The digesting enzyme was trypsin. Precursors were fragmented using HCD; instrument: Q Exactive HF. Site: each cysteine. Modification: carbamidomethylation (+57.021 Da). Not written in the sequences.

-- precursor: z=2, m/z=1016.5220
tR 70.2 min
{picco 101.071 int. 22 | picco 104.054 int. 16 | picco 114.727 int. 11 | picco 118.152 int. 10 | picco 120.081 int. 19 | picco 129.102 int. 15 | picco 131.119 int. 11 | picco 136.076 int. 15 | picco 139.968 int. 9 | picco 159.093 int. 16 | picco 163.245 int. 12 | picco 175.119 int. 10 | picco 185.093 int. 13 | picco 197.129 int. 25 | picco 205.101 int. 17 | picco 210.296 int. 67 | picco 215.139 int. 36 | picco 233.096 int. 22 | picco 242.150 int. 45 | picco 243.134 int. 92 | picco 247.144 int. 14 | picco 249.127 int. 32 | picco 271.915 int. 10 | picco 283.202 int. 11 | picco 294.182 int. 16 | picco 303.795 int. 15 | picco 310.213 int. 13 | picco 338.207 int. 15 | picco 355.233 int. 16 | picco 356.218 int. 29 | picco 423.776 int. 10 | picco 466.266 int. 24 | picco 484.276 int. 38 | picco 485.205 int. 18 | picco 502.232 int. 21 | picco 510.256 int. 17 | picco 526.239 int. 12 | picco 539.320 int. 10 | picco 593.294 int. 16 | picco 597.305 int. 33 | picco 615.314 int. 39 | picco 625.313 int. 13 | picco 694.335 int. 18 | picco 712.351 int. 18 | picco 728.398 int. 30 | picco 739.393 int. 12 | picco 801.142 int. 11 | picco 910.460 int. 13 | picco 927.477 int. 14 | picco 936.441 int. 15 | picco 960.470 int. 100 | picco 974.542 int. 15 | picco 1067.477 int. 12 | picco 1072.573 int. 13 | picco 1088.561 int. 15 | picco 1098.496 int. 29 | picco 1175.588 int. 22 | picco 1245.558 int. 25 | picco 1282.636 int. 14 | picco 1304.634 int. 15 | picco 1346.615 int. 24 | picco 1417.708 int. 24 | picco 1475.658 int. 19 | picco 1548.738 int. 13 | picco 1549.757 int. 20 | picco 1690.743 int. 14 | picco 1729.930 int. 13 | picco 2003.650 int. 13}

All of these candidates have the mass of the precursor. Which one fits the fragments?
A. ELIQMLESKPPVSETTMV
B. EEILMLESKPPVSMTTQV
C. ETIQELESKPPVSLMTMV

Result: A, ELIQMLESKPPVSETTMV.

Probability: 99%
Annotation: 101.071 is immonium Q; 104.054 is immonium M; 197.129 is int(PV); 205.101 is int(TM-CO); 215.139 is a2+; 233.096 is int(TM); 242.150 is int(IQ); 243.134 is b2+; 249.127 is y2+; 294.182 is int(PPV); 338.207 is b3-H2O+; 355.233 is int(LIQ); 356.218 is b3+; 466.266 is b4-H2O+; 484.276 is b4+; 502.232 is int(QMLE); 510.256 is int(PPVSE); 597.305 is b5-H2O+; 615.314 is b5+; 728.398 is b6+; 960.470 is y9+; 1072.573 is b9+; 1088.561 is y10+; 1175.588 is y11+; 1304.634 is y12+; 1417.708 is y13+; 1548.738 is y14+